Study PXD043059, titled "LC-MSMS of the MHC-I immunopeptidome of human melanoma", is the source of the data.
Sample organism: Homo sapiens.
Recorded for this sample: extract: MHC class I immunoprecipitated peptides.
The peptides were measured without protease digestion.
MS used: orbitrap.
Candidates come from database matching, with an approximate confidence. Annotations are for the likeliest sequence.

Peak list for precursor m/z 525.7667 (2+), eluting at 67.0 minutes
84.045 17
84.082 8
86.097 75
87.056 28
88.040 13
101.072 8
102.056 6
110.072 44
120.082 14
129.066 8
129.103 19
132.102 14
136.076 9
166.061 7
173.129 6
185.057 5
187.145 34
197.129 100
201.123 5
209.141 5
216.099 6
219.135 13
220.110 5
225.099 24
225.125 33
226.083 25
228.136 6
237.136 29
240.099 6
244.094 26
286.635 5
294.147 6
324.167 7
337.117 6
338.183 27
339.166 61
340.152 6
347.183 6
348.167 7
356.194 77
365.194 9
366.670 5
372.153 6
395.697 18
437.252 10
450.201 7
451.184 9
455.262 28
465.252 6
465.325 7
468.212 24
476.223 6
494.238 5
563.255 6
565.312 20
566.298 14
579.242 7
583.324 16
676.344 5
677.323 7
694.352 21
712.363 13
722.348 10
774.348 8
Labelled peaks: [(132.102, "y1"), (219.135, "y2"), (356.194, "y3"), (455.262, "y4"), (228.136, "y4^2+"), (583.324, "y5"), (712.363, "y6"), (225.125, "b2"), (339.166, "b3"), (468.212, "b4"), (201.123, "y2-18"), (338.183, "y3-18"), (437.252, "y4-18"), (565.312, "y5-18"), (566.298, "y5-17"), (694.352, "y6-18"), (348.167, "y6-17^2+"), (450.201, "b4-18"), (451.184, "b4-17"), (579.242, "b5-17"), (677.323, "b6-18"), (84.045, "a1"), (197.129, "a2"), (209.141, "int. VH-28"), (216.099, "int. NE-28"), (225.099, "int. HS"), (226.083, "int. NE-18"), (237.136, "int. VH"), (244.094, "int. NE"), (324.167, "int. VHS"), (365.194, "int. QVH"), (372.153, "int. NEQ"), (494.238, "int. EQVH"), (86.097, "imm. L/I"), (87.056, "imm. N"), (101.072, "imm. Q"), (102.056, "imm. E"), (110.072, "imm. H")]
Assignment: (-17.03)-QLNEQVHSL
Match probability: 99%
Modified residues: cyclisation to pyroglutamate on the N-terminus; Monoisotopic mass: 1049.5142 Da; Mass error: +4.4 ppm; Share of listed intensity explained: 78%; Cleavages seen: 7 of 8; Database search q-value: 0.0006; From protein: Microtubule-associated protein RP/EB family member 2 (MAPRE2, Q15555); Residues the ladder does not order: Q1-L2